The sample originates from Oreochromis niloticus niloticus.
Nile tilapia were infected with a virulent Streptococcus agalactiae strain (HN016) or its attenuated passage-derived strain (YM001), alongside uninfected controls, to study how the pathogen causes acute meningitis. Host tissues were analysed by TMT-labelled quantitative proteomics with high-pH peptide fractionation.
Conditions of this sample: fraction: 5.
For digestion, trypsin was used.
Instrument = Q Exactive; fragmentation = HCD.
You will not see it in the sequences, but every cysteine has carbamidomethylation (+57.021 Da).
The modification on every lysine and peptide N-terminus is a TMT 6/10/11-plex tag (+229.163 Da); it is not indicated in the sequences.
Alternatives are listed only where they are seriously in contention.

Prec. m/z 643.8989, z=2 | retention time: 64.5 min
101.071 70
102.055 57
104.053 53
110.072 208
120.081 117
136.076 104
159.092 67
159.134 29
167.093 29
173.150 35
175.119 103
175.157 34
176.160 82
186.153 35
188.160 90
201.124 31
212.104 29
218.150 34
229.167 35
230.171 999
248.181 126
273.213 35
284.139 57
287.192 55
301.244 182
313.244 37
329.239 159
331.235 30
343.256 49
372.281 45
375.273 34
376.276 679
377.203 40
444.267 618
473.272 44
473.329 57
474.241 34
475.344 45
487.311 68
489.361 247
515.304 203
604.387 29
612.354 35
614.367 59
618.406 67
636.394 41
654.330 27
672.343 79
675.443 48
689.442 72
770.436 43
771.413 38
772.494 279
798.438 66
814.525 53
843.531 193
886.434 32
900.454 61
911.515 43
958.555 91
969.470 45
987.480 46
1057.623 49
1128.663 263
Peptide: VDAPWLK
ID confidence: confident
Close rivals: none
Precursor error: +2.5 ppm
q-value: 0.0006
From protein: D-amino-acid oxidase (DAO, I3K6Y8)
Position in protein: 214-220
Species: Oreochromis niloticus
Measured neutral mass: 1285.783 Da
Residues whose order the peaks leave open: none
Fragment ions:
- tag ion, 230.171
- y1+, 376.276
- b2+, 444.267
- y4+, 772.494
- y2+, 489.361
- b3+, 515.304
- y5+, 843.531
- a1+, 301.244
- b1+, 329.239
- y6+, 958.555
- a3+, 487.311
- imm W, 159.092
- b5+, 798.438
- int(PW), 284.139
- y3+, 675.443
- b6+, 911.515
- b4+, 612.354